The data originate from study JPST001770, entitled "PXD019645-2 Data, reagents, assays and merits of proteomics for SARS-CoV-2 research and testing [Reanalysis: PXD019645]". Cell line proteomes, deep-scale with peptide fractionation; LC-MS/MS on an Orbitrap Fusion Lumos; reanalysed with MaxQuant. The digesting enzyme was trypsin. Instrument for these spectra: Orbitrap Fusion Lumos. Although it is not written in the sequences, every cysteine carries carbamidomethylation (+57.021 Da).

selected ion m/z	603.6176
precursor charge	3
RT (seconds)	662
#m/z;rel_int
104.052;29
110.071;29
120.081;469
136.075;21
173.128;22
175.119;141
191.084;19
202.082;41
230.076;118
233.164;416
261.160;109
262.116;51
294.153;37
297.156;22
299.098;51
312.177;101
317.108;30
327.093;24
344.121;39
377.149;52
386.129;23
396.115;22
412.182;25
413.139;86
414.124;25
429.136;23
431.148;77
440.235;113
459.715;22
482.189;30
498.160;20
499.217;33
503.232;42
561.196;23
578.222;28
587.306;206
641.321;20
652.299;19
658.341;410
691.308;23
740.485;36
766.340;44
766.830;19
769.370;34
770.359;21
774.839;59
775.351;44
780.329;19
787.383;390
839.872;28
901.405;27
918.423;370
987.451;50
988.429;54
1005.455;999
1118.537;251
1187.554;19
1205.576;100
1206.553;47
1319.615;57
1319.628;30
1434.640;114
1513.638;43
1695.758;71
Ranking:
* IFNDNSLSMEAFQHR 99%
Modifications: none
Formula: C78H117N23O25S
Mass error: -0.1 ppm
Intensity explained: 87%
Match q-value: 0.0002
Precursor neutral mass: 1807.831 Da
Stretches of unproven order: none
Labelled peaks: 175.119 is y1, 312.177 is y2, 440.235 is y3, 587.306 is y4, 294.153 is y4(2+), 658.341 is y5, 787.383 is y6, 918.423 is y7, 459.715 is y7(2+), 1005.455 is y8, 503.232 is y8(2+), 1118.537 is y9, 1205.576 is y10, 1319.615 is y11, 1434.640 is y12, 774.839 is y13(2+), 1695.758 is y14, 261.160 is b2, 691.308 is b6, 641.321 is y5-NH3, 769.370 is y6-H2O, 770.359 is y6-NH3, 901.405 is y7-NH3, 987.451 is y8-H2O, 988.429 is y8-NH3, 1187.554 is y10-H2O, 766.340 is y13-NH3(2+), 839.872 is y14-NH3(2+), 233.164 is a2, 202.082 is NS internal, 230.076 is ND internal, 262.116 is FN internal, 299.098 is DNS-H2O internal, 317.108 is DNS internal, 344.121 is NDN internal, 431.148 is NDNS internal, 104.052 is imm(M), 110.071 is imm(H), 120.081 is imm(F)